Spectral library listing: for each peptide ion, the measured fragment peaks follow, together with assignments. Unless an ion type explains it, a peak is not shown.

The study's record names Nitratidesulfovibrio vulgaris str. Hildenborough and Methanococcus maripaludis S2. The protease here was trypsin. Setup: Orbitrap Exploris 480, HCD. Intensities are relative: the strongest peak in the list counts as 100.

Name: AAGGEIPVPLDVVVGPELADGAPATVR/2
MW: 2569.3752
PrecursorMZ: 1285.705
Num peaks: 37
175.120 7 y1+
197.130 6 internal PV
244.095 6 internal GGE
315.131 10 internal AGGE
326.173 12 internal PLD
341.146 5 internal DGAP
358.174 7 a5+
368.157 11 b5-H2O+
386.169 51 b5+
425.241 14 internal VPLD
471.259 29 a6+
481.241 10 b6-H2O+
499.254 50 b6+
522.297 9 internal PVPLD
524.311 20 internal PLDVV
543.328 24 y5+
596.306 14 b7+
621.363 12 internal PVPLDV
623.380 17 internal PLDVVV
667.384 9 a8+
671.386 37 y7+
677.368 5 b8-H2O+
695.376 45 b8+
786.412 9 y8+
857.453 12 y9+
938.519 25 y19++
970.541 7 y10+
1036.581 19 y21++
1119.609 7 b12+
1196.634 36 y12+
1218.671 6 b13+
1253.654 100 y13+
1352.722 47 y14+
1451.788 27 y15+
1550.861 12 y16+
1876.029 49 y19+
2072.146 26 y21+
Certainty: firm

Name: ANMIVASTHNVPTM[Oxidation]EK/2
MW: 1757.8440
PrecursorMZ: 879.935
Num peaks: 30
129.103 39 y1-H2O+
147.113 19 y1+
186.088 54 b2+
311.174 8 internal NVP
317.129 91 b3+
402.220 16 a4+
423.192 9 y3+
430.214 47 b4+
529.282 14 b5+
557.298 24 y5-CH4SO+
615.797 14 y11++
621.292 100 y5+
665.327 29 y12++
720.364 13 y6+
721.874 19 y13++
787.393 10 y14++
834.412 18 y7+
847.933 58 prec-CH4SO++
870.925 45 prec-H2O++
907.467 13 y8-CH4SO+
971.465 19 y8+
1039.503 17 b10+
1072.518 16 y9+
1095.547 17 y10-CH4SO+
1138.571 48 b11+
1159.557 33 y10+
1166.589 26 y11-CH4SO+
1230.585 65 y11+
1265.662 26 y12-CH4SO+
1329.654 52 y12+
Certainty: firm

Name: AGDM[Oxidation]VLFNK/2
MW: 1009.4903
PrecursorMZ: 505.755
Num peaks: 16
101.071 22 a2+
104.053 13 imm M
120.081 30 imm F
129.067 18 b2+
129.103 100 y1-H2O+
130.086 20 y1-NH3+
147.113 31 y1+
244.094 21 b3+
244.130 12 y2-NH3+
261.157 35 y2+
391.129 15 b4+
408.227 39 y3+
521.311 46 y4+
620.383 31 y5+
767.421 15 y6+
939.470 15 y8+
Certainty: firm

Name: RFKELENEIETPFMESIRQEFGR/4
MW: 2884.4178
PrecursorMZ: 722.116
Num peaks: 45
102.055 9 imm E
120.081 3 imm F
175.120 3 y1+
215.139 5 internal EL-CO
243.134 5 internal EL
244.093 6 internal EN
304.176 3 b2+
379.210 5 y3+
402.225 6 b6++
432.273 3 b3+
450.735 7 b7-NH3++
459.247 5 b7++
496.770 5 y8++
499.583 13 y12+++
514.765 5 b8-H2O++
515.255 16 b8-NH3++
523.768 22 b8++
533.261 4 y13+++
571.801 5 b9-NH3++
580.311 12 b9++
626.813 6 y10++
636.317 3 y5+
644.832 6 b10++
674.400 5 b5+
695.357 4 b11++
700.346 11 y11++
717.613 11 prec-H2O++++
717.861 14 prec-NH3++++
718.108 12 prec-NH3++++ isotope
740.358 4 y12-NH3++
748.872 83 y12++
799.395 47 y13++
803.446 11 b6+
854.911 17 y14-H2O++
863.918 100 y14++
900.466 4 b7-NH3+
917.491 5 b7+
920.460 37 y15++
975.976 4 y16-H2O++
984.979 10 y16++
1029.500 6 b8-NH3+
1042.012 7 y17++
1042.506 10 y17++ isotope
1046.531 12 b8+
1288.662 3 b10+
Certainty: firm

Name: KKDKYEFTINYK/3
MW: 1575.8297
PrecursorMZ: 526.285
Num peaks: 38
102.055 8 imm E
120.081 24 imm F
129.102 100 b2++
130.086 18 y1-NH3+
136.076 51 imm Y
147.113 33 y1+
215.139 7 internal TI
244.129 7 internal KD
310.177 28 y2+
323.684 8 b5-NH3++
329.183 7 internal TIN
372.223 9 b3+
388.204 13 b6-NH3++
396.716 8 b6++
407.194 14 y3-NH3+
424.221 27 y3+
461.741 11 b7-NH3++
470.249 8 b7++
500.316 7 b4+
512.254 8 b8-NH3++
520.287 19 prec-H2O+++
520.611 67 prec-NH3+++
520.769 14 b8++
537.305 26 y4+
577.313 7 b9++
603.314 8 y9++
634.344 10 b10++
638.352 47 y5+
645.381 11 b5-H2O+
660.826 15 y10++
707.352 7 b11-NH3++
715.870 11 b11++
724.876 47 y11++
774.403 8 b6-H2O+
785.422 42 y6+
792.424 8 b6+
914.465 18 y7+
1077.523 17 y8+
Certainty: firm